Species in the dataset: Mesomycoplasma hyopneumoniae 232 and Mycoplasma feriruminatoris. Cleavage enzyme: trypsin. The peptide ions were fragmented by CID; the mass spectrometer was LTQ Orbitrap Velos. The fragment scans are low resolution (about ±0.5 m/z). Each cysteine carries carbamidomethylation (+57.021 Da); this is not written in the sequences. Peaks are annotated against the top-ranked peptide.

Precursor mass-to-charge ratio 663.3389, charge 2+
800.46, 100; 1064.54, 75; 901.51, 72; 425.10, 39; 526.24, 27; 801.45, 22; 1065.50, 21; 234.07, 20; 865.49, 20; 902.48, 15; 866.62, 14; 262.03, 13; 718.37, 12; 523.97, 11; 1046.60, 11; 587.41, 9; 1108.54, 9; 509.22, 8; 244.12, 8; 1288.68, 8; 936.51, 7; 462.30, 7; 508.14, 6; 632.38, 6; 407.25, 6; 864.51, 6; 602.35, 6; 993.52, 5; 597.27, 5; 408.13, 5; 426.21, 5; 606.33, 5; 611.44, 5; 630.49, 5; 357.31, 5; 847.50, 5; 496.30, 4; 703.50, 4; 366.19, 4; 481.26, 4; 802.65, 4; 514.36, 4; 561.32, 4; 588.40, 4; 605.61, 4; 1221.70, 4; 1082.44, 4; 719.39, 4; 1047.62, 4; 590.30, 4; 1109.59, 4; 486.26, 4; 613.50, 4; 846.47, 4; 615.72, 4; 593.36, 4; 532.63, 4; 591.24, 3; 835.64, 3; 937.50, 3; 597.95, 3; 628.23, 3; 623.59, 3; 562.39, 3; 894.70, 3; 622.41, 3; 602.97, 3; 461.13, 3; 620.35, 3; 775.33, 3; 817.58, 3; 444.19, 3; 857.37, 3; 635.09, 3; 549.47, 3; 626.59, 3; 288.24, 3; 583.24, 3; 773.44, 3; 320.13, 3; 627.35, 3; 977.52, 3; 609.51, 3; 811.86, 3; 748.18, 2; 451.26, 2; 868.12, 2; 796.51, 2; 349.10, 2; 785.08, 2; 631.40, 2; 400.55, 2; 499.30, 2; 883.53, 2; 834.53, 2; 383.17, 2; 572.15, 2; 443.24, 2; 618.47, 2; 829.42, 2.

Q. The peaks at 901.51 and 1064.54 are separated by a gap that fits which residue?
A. They sit 163.03 apart, and that matches tyrosine (Y) (residue mass 163.06).

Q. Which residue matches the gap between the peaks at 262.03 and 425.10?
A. A gap of 163.07 fits tyrosine (Y), residue mass 163.06.

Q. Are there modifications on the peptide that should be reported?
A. No modification to report.

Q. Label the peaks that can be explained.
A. {"y3": 349.10, "y4": 462.30, "y5": 561.32, "y6": 632.38, "y7": 703.50, "y8": 800.46, "y9": 901.51, "y10": 1064.54, "b2": 262.03, "b3": 425.10, "b4": 526.24, "b8": 864.51, "b9": 977.52, "y9-18": 883.53, "y10-18": 1046.60, "y10-18^2+": 523.97, "b2-18": 244.12, "b3-18": 407.25, "b4-18": 508.14, "b4-17": 509.22, "b8-18": 846.47, "b8-17": 847.50, "y2 or a2": 234.07, "b3 iso1": 426.21, "y8 iso1": 801.45, "y9 iso1": 902.48, "y10 iso1": 1065.50}

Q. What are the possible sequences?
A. NFYTPAAVIDSK, probability 99%

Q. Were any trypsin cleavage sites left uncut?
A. There are none.

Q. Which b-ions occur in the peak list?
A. b2, b3, b4, b8 and b9.